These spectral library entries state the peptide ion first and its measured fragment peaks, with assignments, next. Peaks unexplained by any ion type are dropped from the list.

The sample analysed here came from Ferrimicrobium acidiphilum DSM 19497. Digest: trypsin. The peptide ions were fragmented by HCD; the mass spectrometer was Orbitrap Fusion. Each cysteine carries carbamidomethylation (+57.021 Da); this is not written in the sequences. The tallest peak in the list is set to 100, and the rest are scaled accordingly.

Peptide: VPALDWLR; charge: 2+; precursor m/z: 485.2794
870.49 (I=20) y7 / 773.43 (I=40) y6 / 702.40 (I=22) y5 / 589.31 (I=11) y4 / 474.29 (I=9) y3 / 435.75 (I=100) y7 2+ / 197.13 (I=5) b2 / 175.12 (I=3) y1 / 169.13 (I=6) a2 / 169.10 (I=9) PA internal
141.10 (I=4) PA-CO internal
Probability correct: 0.99

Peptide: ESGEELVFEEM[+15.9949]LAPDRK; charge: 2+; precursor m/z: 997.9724
1463.75 (I=23) y12 / 1350.68 (I=50) y11 / 1286.68 (I=19) y11-CH4SO / 1251.61 (I=100) y10 / 1187.61 (I=56) y10-CH4SO / 1104.54 (I=36) y9 / 1040.54 (I=20) y9-CH4SO / 988.97 (I=33) precursor-H2O 2+ / 975.48 (I=15) y8 / 965.98 (I=55) precursor-CH4SO 2+
911.50 (I=13) y8-CH4SO / 846.44 (I=18) y7 / 782.46 (I=15) y7-CH4SO / 744.34 (I=22) b7 / 726.33 (I=19) b7-H2O / 699.43 (I=11) y6 / 645.28 (I=28) b6 / 627.27 (I=17) b6-H2O / 586.33 (I=34) y5 / 532.19 (I=10) b5
515.30 (I=71) y4 / 514.18 (I=30) b5-H2O / 403.15 (I=19) b4 / 385.14 (I=21) b4-H2O / 316.12 (I=11) GEE internal / 303.21 (I=17) y2 / 274.10 (I=9) b3 / 187.07 (I=12) GE internal
Probability correct: 0.99

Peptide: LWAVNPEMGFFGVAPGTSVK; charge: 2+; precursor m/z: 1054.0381
1807.90 (I=7) y18 / 1736.87 (I=8) y17 / 1637.80 (I=38) y16 / 1620.77 (I=4) y16-NH3 / 1523.76 (I=100) y15 / 1505.76 (I=6) y15-H2O / 1426.71 (I=8) y14 / 1297.66 (I=20) y13 / 1166.62 (I=32) y12 / 1109.60 (I=11) y11
962.53 (I=21) y10 / 815.46 (I=22) y9 / 793.39 (I=5) b7-NH3 / 762.38 (I=12) y15 2+ / 758.44 (I=4) y8 / 753.38 (I=4) y15-H2O 2+ / 659.37 (I=36) y7 / 641.36 (I=4) y7-H2O / 588.34 (I=73) y6 / 584.32 (I=9) b5
570.33 (I=4) y6-H2O / 567.29 (I=5) b5-NH3 / 470.28 (I=6) b4 / 442.28 (I=6) a4 / 371.21 (I=43) b3 / 358.14 (I=4) PEM internal / 352.17 (I=7) GFF internal / 300.17 (I=29) b2 / 285.16 (I=6) AVN internal / 272.18 (I=8) a2
258.12 (I=4) WA internal / 227.10 (I=4) PE internal
Probability correct: 0.99